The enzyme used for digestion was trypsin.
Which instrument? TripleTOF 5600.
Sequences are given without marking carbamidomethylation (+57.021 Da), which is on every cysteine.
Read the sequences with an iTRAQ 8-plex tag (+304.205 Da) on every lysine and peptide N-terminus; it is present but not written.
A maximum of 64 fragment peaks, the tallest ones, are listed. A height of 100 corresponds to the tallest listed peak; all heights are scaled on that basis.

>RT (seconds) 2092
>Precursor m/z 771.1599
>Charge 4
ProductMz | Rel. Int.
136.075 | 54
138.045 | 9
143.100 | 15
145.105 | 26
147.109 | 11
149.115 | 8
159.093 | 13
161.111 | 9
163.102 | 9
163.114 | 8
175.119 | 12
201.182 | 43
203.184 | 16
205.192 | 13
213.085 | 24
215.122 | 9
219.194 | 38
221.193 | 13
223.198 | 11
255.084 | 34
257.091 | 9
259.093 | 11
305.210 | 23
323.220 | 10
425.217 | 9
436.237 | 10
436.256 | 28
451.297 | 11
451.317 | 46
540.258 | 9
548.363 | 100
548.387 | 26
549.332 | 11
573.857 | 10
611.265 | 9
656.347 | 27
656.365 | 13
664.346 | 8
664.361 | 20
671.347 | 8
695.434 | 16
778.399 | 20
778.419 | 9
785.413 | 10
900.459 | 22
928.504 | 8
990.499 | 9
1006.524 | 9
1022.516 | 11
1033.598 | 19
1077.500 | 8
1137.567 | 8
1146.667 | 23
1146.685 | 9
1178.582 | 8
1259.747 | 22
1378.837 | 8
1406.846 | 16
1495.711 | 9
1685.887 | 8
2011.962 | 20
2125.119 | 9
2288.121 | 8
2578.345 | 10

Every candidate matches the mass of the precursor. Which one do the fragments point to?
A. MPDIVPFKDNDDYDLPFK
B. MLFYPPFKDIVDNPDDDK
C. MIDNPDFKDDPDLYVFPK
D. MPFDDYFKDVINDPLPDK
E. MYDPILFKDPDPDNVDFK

C
Matches (b and y ions) = 5 for A, 3 for B, 12 for C, 2 for D and 2 for E.

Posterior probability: 99%
What each peak is:
136.08  imm Y
305.21  tag ion
436.26  b1
451.32  y1
548.36  y2
549.33  b2
664.36  b3
695.43  y3
778.40  b4
785.41  b8^2
900.46  b10^2
990.50  b6
1137.57  b7
2011.96  b12
2288.12  b14